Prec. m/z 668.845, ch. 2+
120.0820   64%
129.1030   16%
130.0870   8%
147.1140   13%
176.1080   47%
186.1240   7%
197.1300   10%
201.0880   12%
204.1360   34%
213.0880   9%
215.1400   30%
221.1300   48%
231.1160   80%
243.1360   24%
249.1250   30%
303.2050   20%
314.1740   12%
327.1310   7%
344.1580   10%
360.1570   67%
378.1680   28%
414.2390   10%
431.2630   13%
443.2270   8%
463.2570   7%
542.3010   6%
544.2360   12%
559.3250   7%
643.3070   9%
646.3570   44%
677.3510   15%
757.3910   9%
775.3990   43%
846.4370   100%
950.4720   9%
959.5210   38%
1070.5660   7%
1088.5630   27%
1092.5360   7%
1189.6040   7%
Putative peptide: FTEIAESQQVGK (99%)
Modified residues: none | Share of listed intensity explained: 85% | Backbone bonds with an ion: 11 of 11 | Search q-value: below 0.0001 | Measured neutral mass: 1335.675 Da
Fragment annotation: [(120.0820, "F immonium"), (129.1030, "y1-H2O+"), (130.0870, "y1-NH3+"), (147.1140, "y1+"), (186.1240, "y2-H2O+"), (201.0880, "internal AE"), (204.1360, "y2+"), (215.1400, "internal EI-CO"), (221.1300, "a2+"), (231.1160, "b2-H2O+"), (243.1360, "internal EI"), (249.1250, "b2+"), (303.2050, "y3+"), (314.1740, "internal EIA"), (344.1580, "internal SQQ"), (360.1570, "b3-H2O+"), (378.1680, "b3+"), (414.2390, "y4-NH3+"), (431.2630, "y4+"), (443.2270, "internal SQQV"), (542.3010, "y5-NH3+"), (559.3250, "y5+"), (646.3570, "y6+"), (757.3910, "y7-H2O+"), (775.3990, "y7+"), (846.4370, "y8+"), (959.5210, "y9+"), (1088.5630, "y10+"), (1189.6040, "y11+")]

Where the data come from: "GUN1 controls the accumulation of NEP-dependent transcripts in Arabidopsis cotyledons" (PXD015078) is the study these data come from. The material is from Arabidopsis thaliana. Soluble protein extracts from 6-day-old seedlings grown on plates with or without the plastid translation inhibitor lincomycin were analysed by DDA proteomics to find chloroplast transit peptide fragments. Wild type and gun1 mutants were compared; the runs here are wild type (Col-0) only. Experimental condition: strain: Col-0; genotype: wild type; material: seedlings (cotyledons); treatment: lincomycin; time: 6 days after sowing; extract: soluble protein fraction. Peptides were produced with trypsin as the protease. Data acquired on Q Exactive.